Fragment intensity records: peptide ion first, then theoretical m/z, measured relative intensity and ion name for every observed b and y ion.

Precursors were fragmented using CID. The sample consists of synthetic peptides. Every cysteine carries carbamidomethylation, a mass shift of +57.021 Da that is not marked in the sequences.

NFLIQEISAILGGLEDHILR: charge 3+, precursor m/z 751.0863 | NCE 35
mz = 262.119, I = 7, assignment = b2
mz = 269.677, I = 1, assignment = y4++
mz = 288.203, I = 1, assignment = y2
mz = 327.190, I = 1, assignment = y5++
mz = 375.203, I = 21, assignment = b3
mz = 401.287, I = 1, assignment = y3
mz = 448.253, I = 1, assignment = y7++
mz = 476.764, I = 2, assignment = y8++
mz = 488.287, I = 7, assignment = b4
mz = 505.275, I = 2, assignment = y9++
mz = 538.346, I = 1, assignment = y4
mz = 616.345, I = 5, assignment = b5
mz = 618.359, I = 2, assignment = y11++
mz = 653.373, I = 2, assignment = y5
mz = 697.394, I = 7, assignment = y13++
mz = 782.416, I = 1, assignment = y6
mz = 818.457, I = 12, assignment = y15++
mz = 858.472, I = 1, assignment = b7
mz = 882.486, I = 64, assignment = y16++
mz = 895.500, I = 2, assignment = y7
mz = 925.986, I = 1, assignment = b17++
mz = 939.028, I = 82, assignment = y17++
mz = 945.504, I = 1, assignment = b8
mz = 952.521, I = 1, assignment = y8
mz = 982.528, I = 1, assignment = b18++
mz = 995.570, I = 100, assignment = y18++
mz = 1009.543, I = 3, assignment = y9
mz = 1016.541, I = 1, assignment = b9
mz = 1039.070, I = 1, assignment = b19++
mz = 1069.104, I = 1, assignment = y19++
mz = 1122.627, I = 1, assignment = y10
mz = 1129.625, I = 1, assignment = b10
mz = 1235.711, I = 1, assignment = y11
mz = 1242.709, I = 1, assignment = b11
mz = 1306.748, I = 1, assignment = y12
mz = 1356.752, I = 1, assignment = b13
mz = 1393.780, I = 1, assignment = y13
mz = 1713.906, I = 1, assignment = b16

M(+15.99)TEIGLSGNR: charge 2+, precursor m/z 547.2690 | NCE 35
mz = 175.119, I = 2, assignment = y1
mz = 249.090, I = 33, assignment = b2
mz = 273.653, I = 1, assignment = y5++
mz = 289.162, I = 2, assignment = y2
mz = 346.183, I = 22, assignment = y3
mz = 358.706, I = 1, assignment = y7++
mz = 378.133, I = 25, assignment = b3
mz = 433.215, I = 52, assignment = y4
mz = 491.217, I = 41, assignment = b4
mz = 603.321, I = 100, assignment = y6
mz = 661.323, I = 17, assignment = b6
mz = 716.405, I = 60, assignment = y7
mz = 748.355, I = 8, assignment = b7
mz = 805.376, I = 1, assignment = b8
mz = 845.448, I = 32, assignment = y8
mz = 919.419, I = 2, assignment = b9
mz = 946.495, I = 3, assignment = y9

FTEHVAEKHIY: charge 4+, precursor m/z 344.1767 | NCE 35
mz = 182.081, I = 6, assignment = y1
mz = 249.123, I = 3, assignment = b2
mz = 254.138, I = 1, assignment = y6+++
mz = 258.116, I = 3, assignment = b4++
mz = 280.663, I = 2, assignment = y4++
mz = 287.161, I = 2, assignment = y7+++
mz = 295.165, I = 3, assignment = y2
mz = 307.650, I = 1, assignment = b5++
mz = 314.828, I = 1, assignment = b8+++
mz = 332.847, I = 9, assignment = y8+++
mz = 345.184, I = 1, assignment = y5++
mz = 360.514, I = 1, assignment = b9+++
mz = 375.861, I = 8, assignment = y9+++
mz = 378.166, I = 1, assignment = b3
mz = 380.703, I = 5, assignment = y6++
mz = 398.208, I = 4, assignment = b10+++
mz = 409.544, I = 100, assignment = y10+++
mz = 430.237, I = 5, assignment = y7++
mz = 432.224, I = 1, assignment = y3
mz = 471.738, I = 1, assignment = b8++
mz = 498.767, I = 9, assignment = y8++
mz = 515.225, I = 1, assignment = b4
mz = 540.267, I = 1, assignment = b9++
mz = 560.319, I = 1, assignment = y4
mz = 563.288, I = 2, assignment = y9++
mz = 614.293, I = 1, assignment = b5
mz = 685.330, I = 1, assignment = b6
mz = 689.362, I = 1, assignment = y5
mz = 760.399, I = 1, assignment = y6
mz = 814.373, I = 1, assignment = b7
mz = 942.468, I = 1, assignment = b8

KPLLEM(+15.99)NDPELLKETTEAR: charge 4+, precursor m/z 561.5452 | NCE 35
mz = 170.123, I = 1, assignment = b3++
mz = 175.119, I = 1, assignment = y1
mz = 188.103, I = 1, assignment = y3++
mz = 226.155, I = 2, assignment = b2
mz = 246.156, I = 2, assignment = y2
mz = 278.815, I = 1, assignment = y7+++
mz = 289.151, I = 1, assignment = y5++
mz = 291.186, I = 1, assignment = b5++
mz = 316.510, I = 1, assignment = y8+++
mz = 339.239, I = 2, assignment = b3
mz = 353.672, I = 1, assignment = y6++
mz = 364.704, I = 5, assignment = b6++
mz = 375.199, I = 1, assignment = y3
mz = 397.219, I = 1, assignment = y10+++
mz = 417.719, I = 3, assignment = y7++
mz = 421.726, I = 3, assignment = b7++
mz = 429.570, I = 43, assignment = y11+++
mz = 452.323, I = 7, assignment = b4
mz = 467.912, I = 2, assignment = y12+++
mz = 474.261, I = 4, assignment = y8++
mz = 476.246, I = 2, assignment = y4
mz = 479.239, I = 74, assignment = b8++
mz = 505.926, I = 3, assignment = y13+++
mz = 513.281, I = 1, assignment = b13+++
mz = 527.766, I = 1, assignment = b9++
mz = 530.803, I = 7, assignment = y9++
mz = 554.938, I = 2, assignment = y14+++
mz = 577.294, I = 1, assignment = y5
mz = 581.366, I = 4, assignment = b5
mz = 589.978, I = 1, assignment = b15+++
mz = 592.287, I = 2, assignment = b10++
mz = 595.325, I = 3, assignment = y10++
mz = 597.953, I = 3, assignment = y15+++
mz = 623.661, I = 1, assignment = b16+++
mz = 635.647, I = 4, assignment = y16+++
mz = 643.851, I = 100, assignment = y11++
mz = 648.829, I = 2, assignment = b11++
mz = 666.675, I = 1, assignment = b17+++
mz = 673.342, I = 3, assignment = y17+++
mz = 690.354, I = 1, assignment = b18+++
mz = 701.365, I = 8, assignment = y12++
mz = 705.371, I = 4, assignment = b12++
mz = 705.693, I = 4, assignment = y18+++
mz = 706.337, I = 2, assignment = y6
mz = 728.401, I = 9, assignment = b6
mz = 758.386, I = 13, assignment = y13++
mz = 769.418, I = 2, assignment = b13++
mz = 831.904, I = 1, assignment = y14++
mz = 833.940, I = 1, assignment = b14++
mz = 834.432, I = 1, assignment = y7
mz = 842.444, I = 1, assignment = b7
mz = 884.464, I = 1, assignment = b15++
mz = 896.425, I = 1, assignment = y15++
mz = 947.516, I = 1, assignment = y8
mz = 952.967, I = 1, assignment = y16++
mz = 957.471, I = 8, assignment = b8
mz = 1009.509, I = 1, assignment = y17++
mz = 1060.600, I = 1, assignment = y9
mz = 1183.566, I = 1, assignment = b10
mz = 1296.650, I = 1, assignment = b11
mz = 1401.722, I = 1, assignment = y12
mz = 1409.734, I = 1, assignment = b12

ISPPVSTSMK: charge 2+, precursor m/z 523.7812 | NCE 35
mz = 201.123, I = 2, assignment = b2
mz = 277.136, I = 1, assignment = y5++
mz = 278.153, I = 3, assignment = y2
mz = 365.185, I = 1, assignment = y3
mz = 375.197, I = 1, assignment = y7++
mz = 395.229, I = 1, assignment = b4
mz = 423.723, I = 100, assignment = y8++
mz = 466.233, I = 1, assignment = y4
mz = 467.239, I = 1, assignment = y9++
mz = 494.297, I = 1, assignment = b5
mz = 553.265, I = 1, assignment = y5
mz = 581.329, I = 1, assignment = b6
mz = 652.333, I = 1, assignment = y6
mz = 682.377, I = 1, assignment = b7
mz = 749.386, I = 1, assignment = y7
mz = 769.409, I = 1, assignment = b8
mz = 846.439, I = 9, assignment = y8
mz = 900.450, I = 1, assignment = b9
mz = 933.471, I = 1, assignment = y9

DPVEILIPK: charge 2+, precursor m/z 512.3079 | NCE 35
mz = 147.113, I = 1, assignment = y1
mz = 213.087, I = 10, assignment = b2
mz = 235.670, I = 1, assignment = y4++
mz = 244.166, I = 71, assignment = y2
mz = 292.213, I = 1, assignment = y5++
mz = 312.155, I = 28, assignment = b3
mz = 356.734, I = 1, assignment = y6++
mz = 357.250, I = 62, assignment = y3
mz = 406.268, I = 27, assignment = y7++
mz = 441.198, I = 31, assignment = b4
mz = 454.794, I = 31, assignment = y8++
mz = 470.334, I = 22, assignment = y4
mz = 554.282, I = 26, assignment = b5
mz = 583.418, I = 51, assignment = y5
mz = 667.366, I = 84, assignment = b6
mz = 712.460, I = 100, assignment = y6
mz = 780.450, I = 88, assignment = b7
mz = 811.529, I = 39, assignment = y7
mz = 877.503, I = 2, assignment = b8
mz = 908.582, I = 1, assignment = y8

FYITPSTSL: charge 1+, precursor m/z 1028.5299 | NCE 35
mz = 311.139, I = 2, assignment = b2
mz = 320.182, I = 1, assignment = y3
mz = 407.214, I = 1, assignment = y4
mz = 424.223, I = 1, assignment = b3
mz = 504.266, I = 100, assignment = y5
mz = 525.271, I = 6, assignment = b4
mz = 605.314, I = 33, assignment = y6
mz = 622.324, I = 1, assignment = b5
mz = 709.356, I = 4, assignment = b6
mz = 718.398, I = 7, assignment = y7
mz = 810.403, I = 15, assignment = b7
mz = 881.461, I = 1, assignment = y8
mz = 897.435, I = 18, assignment = b8

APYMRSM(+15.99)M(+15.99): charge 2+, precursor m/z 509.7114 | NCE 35
mz = 166.053, I = 32, assignment = y1
mz = 169.097, I = 7, assignment = b2
mz = 278.615, I = 1, assignment = y4++
mz = 313.089, I = 2, assignment = y2
mz = 332.160, I = 6, assignment = b3
mz = 344.135, I = 1, assignment = y5++
mz = 400.121, I = 5, assignment = y3
mz = 425.666, I = 32, assignment = y6++
mz = 427.188, I = 18, assignment = b7++
mz = 463.201, I = 4, assignment = b4
mz = 474.193, I = 94, assignment = y7++
mz = 556.222, I = 14, assignment = y4
mz = 619.302, I = 5, assignment = b5
mz = 687.262, I = 18, assignment = y5
mz = 706.334, I = 2, assignment = b6
mz = 850.326, I = 30, assignment = y6
mz = 853.370, I = 100, assignment = b7
mz = 947.378, I = 1, assignment = y7

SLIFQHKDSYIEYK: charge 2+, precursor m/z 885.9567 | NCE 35
mz = 310.176, I = 39, assignment = y2
mz = 314.207, I = 15, assignment = b3
mz = 439.219, I = 23, assignment = y3
mz = 459.216, I = 2, assignment = y7++
mz = 461.276, I = 8, assignment = b4
mz = 485.261, I = 5, assignment = b8++
mz = 523.264, I = 5, assignment = y8++
mz = 528.777, I = 5, assignment = b9++
mz = 552.303, I = 11, assignment = y4
mz = 589.334, I = 5, assignment = b5
mz = 591.793, I = 15, assignment = y9++
mz = 610.309, I = 6, assignment = b10++
mz = 666.851, I = 15, assignment = b11++
mz = 715.366, I = 11, assignment = y5
mz = 726.393, I = 35, assignment = b6
mz = 729.357, I = 25, assignment = y11++
mz = 731.372, I = 12, assignment = b12++
mz = 785.899, I = 39, assignment = y12++
mz = 802.398, I = 50, assignment = y6
mz = 812.904, I = 39, assignment = b13++
mz = 842.441, I = 30, assignment = y13++
mz = 854.488, I = 39, assignment = b7
mz = 917.425, I = 55, assignment = y7
mz = 969.515, I = 30, assignment = b8
mz = 1045.520, I = 58, assignment = y8
mz = 1056.547, I = 5, assignment = b9
mz = 1182.579, I = 100, assignment = y9
mz = 1219.611, I = 9, assignment = b10
mz = 1310.638, I = 16, assignment = y10
mz = 1332.695, I = 39, assignment = b11
mz = 1457.706, I = 25, assignment = y11
mz = 1461.737, I = 83, assignment = b12
mz = 1570.790, I = 6, assignment = y12
mz = 1624.801, I = 7, assignment = b13

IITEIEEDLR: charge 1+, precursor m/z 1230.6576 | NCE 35
mz = 403.230, I = 14, assignment = y3
mz = 457.266, I = 16, assignment = b4
mz = 532.273, I = 35, assignment = y4
mz = 570.350, I = 8, assignment = b5
mz = 661.315, I = 6, assignment = y5
mz = 699.392, I = 14, assignment = b6
mz = 774.399, I = 100, assignment = y6
mz = 828.435, I = 5, assignment = b7
mz = 903.442, I = 10, assignment = y7
mz = 943.462, I = 32, assignment = b8
mz = 1004.490, I = 17, assignment = y8
mz = 1056.546, I = 7, assignment = b9
mz = 1117.573, I = 10, assignment = y9

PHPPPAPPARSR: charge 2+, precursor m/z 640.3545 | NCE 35
mz = 235.119, I = 4, assignment = b2
mz = 262.151, I = 1, assignment = y2
mz = 332.172, I = 1, assignment = b3
mz = 342.201, I = 1, assignment = y6++
mz = 347.687, I = 1, assignment = b7++
mz = 418.252, I = 1, assignment = y3
mz = 426.246, I = 4, assignment = y8++
mz = 429.224, I = 1, assignment = b4
mz = 474.772, I = 7, assignment = y9++
mz = 489.289, I = 1, assignment = y4
mz = 509.783, I = 1, assignment = b10++
mz = 523.299, I = 100, assignment = y10++
mz = 526.277, I = 1, assignment = b5
mz = 553.299, I = 1, assignment = b11++
mz = 586.342, I = 1, assignment = y5
mz = 591.828, I = 6, assignment = y11++
mz = 597.314, I = 1, assignment = b6
mz = 683.395, I = 3, assignment = y6
mz = 694.367, I = 1, assignment = b7
mz = 791.420, I = 1, assignment = b8
mz = 851.485, I = 2, assignment = y8
mz = 948.537, I = 4, assignment = y9
mz = 1018.558, I = 1, assignment = b10
mz = 1045.590, I = 5, assignment = y10
mz = 1105.590, I = 1, assignment = b11

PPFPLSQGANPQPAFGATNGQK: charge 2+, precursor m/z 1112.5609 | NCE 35
mz = 332.193, I = 1, assignment = y3
mz = 342.181, I = 6, assignment = b3
mz = 439.234, I = 2, assignment = b4
mz = 446.236, I = 3, assignment = y4
mz = 547.283, I = 13, assignment = y5
mz = 552.318, I = 12, assignment = b5
mz = 559.783, I = 1, assignment = y11++
mz = 608.309, I = 1, assignment = y12++
mz = 618.321, I = 11, assignment = y6
mz = 639.350, I = 4, assignment = b6
mz = 665.331, I = 2, assignment = y13++
mz = 675.342, I = 30, assignment = y7
mz = 700.849, I = 3, assignment = y14++
mz = 729.360, I = 2, assignment = y15++
mz = 767.409, I = 9, assignment = b7
mz = 822.410, I = 20, assignment = y8
mz = 824.430, I = 3, assignment = b8
mz = 836.906, I = 5, assignment = y17++
mz = 893.448, I = 16, assignment = y9
mz = 895.467, I = 22, assignment = b9
mz = 941.974, I = 32, assignment = y19++
mz = 990.500, I = 100, assignment = y10
mz = 1009.510, I = 63, assignment = b10
mz = 1015.508, I = 16, assignment = y20++
mz = 1106.563, I = 1, assignment = b11
mz = 1118.559, I = 1, assignment = y11
mz = 1215.612, I = 77, assignment = y12
mz = 1234.621, I = 48, assignment = b12
mz = 1329.655, I = 27, assignment = y13
mz = 1331.674, I = 3, assignment = b13
mz = 1400.692, I = 4, assignment = y14
mz = 1402.711, I = 15, assignment = b14
mz = 1457.713, I = 16, assignment = y15
mz = 1549.780, I = 20, assignment = b15
mz = 1585.772, I = 2, assignment = y16
mz = 1606.801, I = 1, assignment = b16
mz = 1672.804, I = 11, assignment = y17
mz = 1677.838, I = 7, assignment = b17
mz = 1778.886, I = 1, assignment = b18
mz = 1785.888, I = 2, assignment = y18
mz = 1882.941, I = 12, assignment = y19
mz = 1892.929, I = 2, assignment = b19
mz = 1949.950, I = 3, assignment = b20

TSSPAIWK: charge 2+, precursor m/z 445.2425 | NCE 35
mz = 147.113, I = 1, assignment = y1
mz = 189.087, I = 29, assignment = b2
mz = 259.160, I = 1, assignment = y4++
mz = 276.119, I = 4, assignment = b3
mz = 307.687, I = 2, assignment = y5++
mz = 333.192, I = 12, assignment = y2
mz = 351.203, I = 12, assignment = y6++
mz = 373.172, I = 1, assignment = b4
mz = 394.719, I = 1, assignment = y7++
mz = 517.313, I = 1, assignment = y4
mz = 557.293, I = 4, assignment = b6
mz = 614.366, I = 31, assignment = y5
mz = 701.398, I = 100, assignment = y6
mz = 743.372, I = 1, assignment = b7
mz = 788.430, I = 4, assignment = y7

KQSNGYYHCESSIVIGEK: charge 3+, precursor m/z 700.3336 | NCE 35
mz = 223.634, I = 2, assignment = y4++
mz = 229.622, I = 2, assignment = b4++
mz = 257.161, I = 3, assignment = b2
mz = 258.132, I = 4, assignment = b5++
mz = 273.168, I = 3, assignment = y5++
mz = 276.155, I = 3, assignment = y2
mz = 329.710, I = 4, assignment = y6++
mz = 333.177, I = 14, assignment = y3
mz = 344.193, I = 4, assignment = b3
mz = 373.226, I = 3, assignment = y7++
mz = 421.196, I = 3, assignment = b7++
mz = 446.261, I = 15, assignment = y4
mz = 458.236, I = 11, assignment = b4
mz = 481.264, I = 10, assignment = y9++
mz = 489.725, I = 16, assignment = b8++
mz = 515.257, I = 5, assignment = b5
mz = 545.329, I = 14, assignment = y5
mz = 561.279, I = 19, assignment = y10++
mz = 569.740, I = 21, assignment = b9++
mz = 629.808, I = 21, assignment = y11++
mz = 634.262, I = 18, assignment = b10++
mz = 658.413, I = 21, assignment = y6
mz = 678.321, I = 46, assignment = b6
mz = 711.340, I = 11, assignment = y12++
mz = 745.445, I = 16, assignment = y7
mz = 777.836, I = 12, assignment = b13++
mz = 821.383, I = 14, assignment = y14++
mz = 827.370, I = 31, assignment = b14++
mz = 832.477, I = 30, assignment = y8
mz = 841.384, I = 22, assignment = b7
mz = 878.404, I = 14, assignment = y15++
mz = 883.912, I = 10, assignment = b15++
mz = 912.423, I = 11, assignment = b16++
mz = 921.920, I = 100, assignment = y16++
mz = 961.520, I = 29, assignment = y9
mz = 978.443, I = 53, assignment = b8
mz = 985.949, I = 65, assignment = y17++
mz = 1121.551, I = 31, assignment = y10
mz = 1258.610, I = 6, assignment = y11
mz = 1267.516, I = 1, assignment = b10
mz = 1421.673, I = 2, assignment = y12